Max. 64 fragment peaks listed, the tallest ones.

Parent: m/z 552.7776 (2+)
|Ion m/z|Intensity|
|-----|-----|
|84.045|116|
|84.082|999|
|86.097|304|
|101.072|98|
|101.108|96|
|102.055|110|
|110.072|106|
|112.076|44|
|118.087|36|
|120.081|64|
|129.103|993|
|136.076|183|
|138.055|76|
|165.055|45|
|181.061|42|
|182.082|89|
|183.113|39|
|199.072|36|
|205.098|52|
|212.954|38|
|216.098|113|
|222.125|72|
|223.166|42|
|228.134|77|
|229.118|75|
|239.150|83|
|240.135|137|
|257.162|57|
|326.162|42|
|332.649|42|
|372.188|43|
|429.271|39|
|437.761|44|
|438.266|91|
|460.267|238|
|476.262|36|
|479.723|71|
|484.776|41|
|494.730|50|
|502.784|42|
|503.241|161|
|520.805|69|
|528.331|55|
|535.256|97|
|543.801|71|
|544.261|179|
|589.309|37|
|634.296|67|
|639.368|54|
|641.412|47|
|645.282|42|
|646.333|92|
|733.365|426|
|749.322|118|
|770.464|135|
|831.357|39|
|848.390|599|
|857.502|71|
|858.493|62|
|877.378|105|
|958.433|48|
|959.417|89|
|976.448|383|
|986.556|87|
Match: KQDSGEWRV
Assignment confidence: secure
Modifications: none | Monoisotopic mass: 1103.5360 Da | Error: +4.2 ppm | Organism: Homo sapiens
Annotated peaks: 84.045 (imm E-H2O) | 84.082 (imm K-NH3) | 101.072 (imm Q) | 101.108 (a1) | 102.055 (imm E) | 118.087 (y1) | 239.150 (b2-H2O) | 240.135 (b2-NH3) | 257.162 (b2) | 372.188 (b3) | 460.267 (y3) | 479.723 (y8-H2O(2+)) | 544.261 (parent-NH3(2+)) | 589.309 (y4) | 645.282 (b6) | 646.333 (y5) | 733.365 (y6) | 831.357 (b7) | 848.390 (y7) | 958.433 (y8-H2O) | 959.417 (y8-NH3) | 976.448 (y8)

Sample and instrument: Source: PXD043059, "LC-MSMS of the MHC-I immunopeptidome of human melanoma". This sample is of Homo sapiens origin. Recorded for this sample: extract: MHC class I immunoprecipitated peptides. Keep in mind that nobody digested this sample with a protease before measuring it. Instrument used: orbitrap.